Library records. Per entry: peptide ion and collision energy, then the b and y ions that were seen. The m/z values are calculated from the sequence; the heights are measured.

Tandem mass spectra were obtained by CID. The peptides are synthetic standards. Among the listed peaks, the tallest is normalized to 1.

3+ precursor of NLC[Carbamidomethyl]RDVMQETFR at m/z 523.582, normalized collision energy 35
175.119; 0.020 y(1)
228.134; 0.070 b(2)
322.187; 0.060 y(2)
330.150; 0.010 b(5)^2
340.672; 0.070 y(5)^2
379.684; 0.090 b(6)^2
388.165; 0.030 b(3)
406.192; 0.110 y(6)^2
423.235; 0.170 y(3)
445.205; 0.110 b(7)^2
455.726; 0.020 y(7)^2
509.234; 0.140 b(8)^2
513.240; 0.020 y(8)^2
552.278; 0.240 y(4)
573.755; 0.090 b(9)^2
591.290; 0.050 y(9)^2
624.279; 0.040 b(10)^2
659.293; 0.040 b(5)
671.306; 1.000 y(10)^2
680.336; 0.330 y(5)
727.848; 0.030 y(11)^2
758.361; 0.160 b(6)
811.377; 0.110 y(6)
889.402; 0.070 b(7)

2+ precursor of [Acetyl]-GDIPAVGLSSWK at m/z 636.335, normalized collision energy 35
215.066; 0.010 b(2)
328.150; 0.260 b(3)
333.192; 0.020 y(2)
420.224; 0.140 y(3)
425.203; 0.030 b(4)
472.764; 0.340 y(9)^2
496.240; 0.060 b(5)
507.256; 0.130 y(4)
529.306; 0.030 y(10)^2
586.819; 0.020 y(11)^2
595.309; 0.170 b(6)
620.340; 0.070 y(5)
652.330; 0.050 b(7)
677.362; 0.280 y(6)
765.414; 0.090 b(8)
776.430; 0.070 y(7)
847.467; 0.030 y(8)
852.446; 0.130 b(9)
939.478; 0.010 b(10)
944.520; 1.000 y(9)
1125.557; 0.010 b(11)

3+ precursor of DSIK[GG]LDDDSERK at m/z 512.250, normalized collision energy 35
203.066; 0.040 b(2)
260.148; 0.080 y(4)^2
303.214; 0.070 y(2)
316.150; 0.020 b(3)
317.661; 0.150 y(5)^2
375.175; 0.210 y(6)^2
432.257; 0.170 y(3)
451.217; 0.030 b(7)^2
489.230; 0.490 y(8)^2
519.289; 0.030 y(4)
552.246; 0.010 b(9)^2
558.288; 0.060 b(4)
610.299; 1.000 y(9)^2
616.768; 0.030 b(10)^2
634.315; 0.040 y(5)
666.841; 0.360 y(10)^2
671.372; 0.060 b(5)
694.818; 0.050 b(11)^2
710.357; 0.120 y(11)^2
749.342; 0.030 y(6)
786.399; 0.030 b(6)
864.369; 0.020 y(7)
901.426; 0.020 b(7)

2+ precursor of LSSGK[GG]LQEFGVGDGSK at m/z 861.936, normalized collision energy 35
288.155; 0.020 b(3)
291.166; 0.250 y(3)
345.177; 0.020 b(4)
406.193; 0.090 y(4)
463.215; 0.630 y(5)
512.241; 0.030 y(10)^2
552.788; 0.030 b(9)^2
562.283; 0.150 y(6)
568.783; 0.060 y(11)^2
581.299; 0.040 b(10)^2
587.315; 0.360 b(5)
619.305; 0.780 y(7)
630.833; 0.050 b(11)^2
659.344; 0.030 b(12)^2
689.852; 0.140 y(12)^2
700.399; 0.450 b(6)
718.362; 0.390 y(13)^2
745.368; 0.040 b(14)^2
761.878; 1.000 y(14)^2
766.373; 0.920 y(8)
788.884; 0.110 b(15)^2
805.394; 0.470 y(15)^2
828.457; 0.380 b(7)
895.416; 0.700 y(9)
957.500; 0.370 b(8)
1023.474; 0.650 y(10)
1104.568; 0.390 b(9)
1136.558; 0.880 y(11)
1161.590; 0.100 b(10)
1260.658; 0.450 b(11)
1317.680; 0.090 b(12)
1378.696; 0.040 y(12)
1432.707; 0.260 b(13)
1435.718; 0.040 y(13)
1489.728; 0.040 b(14)
1522.750; 0.040 y(14)
1576.760; 0.060 b(15)

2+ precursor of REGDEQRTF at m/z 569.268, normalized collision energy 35
267.134; 0.060 y(2)
286.151; 0.050 b(2)
294.125; 0.010 b(5)^2
343.172; 0.020 b(3)
423.235; 0.020 y(3)
436.204; 0.270 b(7)^2
458.199; 1.000 b(4)
486.728; 0.210 b(8)^2
491.217; 0.020 y(8)^2
551.294; 0.710 y(4)
587.242; 0.430 b(5)
680.336; 0.740 y(5)
715.301; 0.090 b(6)
795.363; 0.030 y(6)
852.385; 0.080 y(7)
871.402; 0.010 b(7)
981.427; 0.070 y(8)

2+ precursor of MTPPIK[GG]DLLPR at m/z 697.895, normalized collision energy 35
272.172; 0.020 y(2)
498.340; 0.020 y(4)
581.851; 1.000 y(9)^2
632.375; 0.010 y(10)^2
1065.641; 0.010 y(8)
1123.618; 0.020 b(9)
1162.694; 0.010 y(9)

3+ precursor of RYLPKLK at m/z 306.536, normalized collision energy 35
147.113; 0.071 y(1)
243.176; 0.476 y(4)^2
260.197; 0.167 y(2)
320.172; 1.000 b(2)
329.705; 0.024 b(5)^2
381.250; 0.048 y(6)^2
386.247; 0.167 b(6)^2
388.292; 0.143 y(3)
433.256; 0.548 b(3)
485.345; 0.595 y(4)

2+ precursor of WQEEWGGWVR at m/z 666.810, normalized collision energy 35
274.187; 0.080 y(2)
315.145; 0.220 b(2)
444.188; 0.100 b(3)
445.219; 0.020 y(7)^2
460.267; 0.050 y(3)
517.288; 0.110 y(4)
573.230; 0.130 b(4)
574.310; 0.470 y(5)
759.310; 0.090 b(5)
760.389; 0.370 y(6)
816.331; 0.030 b(6)
873.353; 0.020 b(7)
889.432; 0.250 y(7)
1018.474; 1.000 y(8)
1059.432; 0.050 b(8)
1146.533; 0.040 y(9)
1158.500; 0.070 b(9)

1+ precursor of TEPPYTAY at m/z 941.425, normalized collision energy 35
588.266; 0.020 b(5)
614.282; 0.020 y(5)
689.314; 0.070 b(6)
711.335; 1.000 y(6)
760.351; 0.160 b(7)